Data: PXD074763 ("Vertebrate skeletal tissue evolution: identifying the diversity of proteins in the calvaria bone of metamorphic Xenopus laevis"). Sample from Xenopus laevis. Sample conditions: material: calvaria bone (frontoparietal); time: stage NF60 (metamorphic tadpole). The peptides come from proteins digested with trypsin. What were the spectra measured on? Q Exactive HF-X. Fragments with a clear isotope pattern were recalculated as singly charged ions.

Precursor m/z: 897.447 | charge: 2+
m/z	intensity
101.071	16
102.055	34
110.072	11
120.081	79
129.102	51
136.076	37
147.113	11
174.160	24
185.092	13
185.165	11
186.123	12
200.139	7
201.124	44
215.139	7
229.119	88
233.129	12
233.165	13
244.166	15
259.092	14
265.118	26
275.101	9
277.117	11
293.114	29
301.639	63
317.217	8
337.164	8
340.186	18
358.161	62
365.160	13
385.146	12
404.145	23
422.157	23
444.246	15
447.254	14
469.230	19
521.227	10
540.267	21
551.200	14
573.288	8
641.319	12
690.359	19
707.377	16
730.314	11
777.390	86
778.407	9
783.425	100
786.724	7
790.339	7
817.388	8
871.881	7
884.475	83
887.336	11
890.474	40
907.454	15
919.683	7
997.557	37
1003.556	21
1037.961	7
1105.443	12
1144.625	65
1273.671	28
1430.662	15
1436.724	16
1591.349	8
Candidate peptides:
- VEEYEFLTPLEEAPK [99%]
Modifications: none; Molecular formula: C83H124N16O28; Monoisotopic mass: 1792.8771 Da; Share of listed intensity explained: 64%; Backbone bonds with an ion: 11 of 14; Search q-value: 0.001; Precursor neutral mass: 1792.879 Da
Ion assignments:
- 783.43: y7
- 229.12: b2
- 884.48: y8
- 120.08: Imm-F
- 1144.63: y10
- 358.16: b3
- 129.10: y1-H2O
- 201.12: a2
- 997.56: y9
- 136.08: Imm-Y
- 102.06: Imm-E
- 293.11: int(EY)
- 1273.67: y11
- 265.12: int(EY-CO)
- 404.15: int(EEY-H2O)
- 422.16: int(EEY)
- 540.27: int(PLEEA)
- 469.23: int(PLEE)
- 340.19: int(PLE)
- 1436.72: y12
- 444.25: y4
- 244.17: y2
- 259.09: int(EE)
- 551.20: int(EEYE)
- 147.11: y1
- 277.12: int(EF)
- 521.23: b4
- 275.10: int(EY-H2O)
- 573.29: y5
- 215.14: int(LT)